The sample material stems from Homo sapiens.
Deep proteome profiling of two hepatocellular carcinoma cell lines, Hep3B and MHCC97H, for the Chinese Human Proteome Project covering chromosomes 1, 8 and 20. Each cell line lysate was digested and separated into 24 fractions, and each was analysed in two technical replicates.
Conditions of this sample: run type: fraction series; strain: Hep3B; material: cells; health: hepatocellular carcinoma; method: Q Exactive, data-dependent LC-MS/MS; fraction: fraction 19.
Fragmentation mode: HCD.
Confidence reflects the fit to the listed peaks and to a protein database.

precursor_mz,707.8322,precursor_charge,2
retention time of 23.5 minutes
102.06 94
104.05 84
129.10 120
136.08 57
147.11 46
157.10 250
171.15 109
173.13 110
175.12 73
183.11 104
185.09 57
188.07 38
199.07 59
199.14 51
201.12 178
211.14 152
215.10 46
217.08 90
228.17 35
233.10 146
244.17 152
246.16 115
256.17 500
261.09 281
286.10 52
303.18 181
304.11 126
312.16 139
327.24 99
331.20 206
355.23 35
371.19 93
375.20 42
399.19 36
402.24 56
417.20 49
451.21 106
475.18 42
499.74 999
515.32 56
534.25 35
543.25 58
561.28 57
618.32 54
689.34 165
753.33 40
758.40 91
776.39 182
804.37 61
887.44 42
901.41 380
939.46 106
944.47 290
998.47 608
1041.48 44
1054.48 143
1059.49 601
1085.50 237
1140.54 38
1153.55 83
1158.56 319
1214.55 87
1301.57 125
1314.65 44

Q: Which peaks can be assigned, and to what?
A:
* 175.12 = y1 +R
* 246.16 = y2 +A
* 375.20 = y3 +E
* 561.28 = y4 +W
* 689.34 = y5 +Q
* 804.37 = y6 +D
* 901.41 = y7 +P
* 451.21 = y7 2+
* 998.47 = y8 +P
* 499.74 = y8 2+
* 1085.50 = y9 +S
* 543.25 = y9 2+
* 1214.55 = y10 +E
* 1301.57 = y11 +S
* 201.12 = b2 +IS
* 417.20 = b4 +ES
* 534.25 = y9-H2O 2+
* 183.11 = b2-H2O
* 312.16 = b3-H2O
* 399.19 = b4-H2O
* 173.13 = a2
* 157.10 = int SP-CO
* 185.09 = int SP
* 199.07 = int SE-H2O
* 217.08 = int SE
* 286.10 = int SES-H2O
* 304.11 = int SES
* 753.33 = int PPDQWE
* 102.06 = immonium E

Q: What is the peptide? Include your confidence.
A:
#1 ISESPPDQWEAR [near certain, 99%]

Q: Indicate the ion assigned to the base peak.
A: That's y8 2+ at m/z 499.74, in other words the last 8 residues (PPDQWEAR), charge 2+.

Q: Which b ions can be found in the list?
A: b2 and b4.

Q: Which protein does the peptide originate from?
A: Stalled ribosome sensor GCN1 (GCN1, Q92616), residues 1223 to 1234.

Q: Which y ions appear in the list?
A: y1, y2, y3, y4, y5, y6, y7, y8, y9, y10 and y11.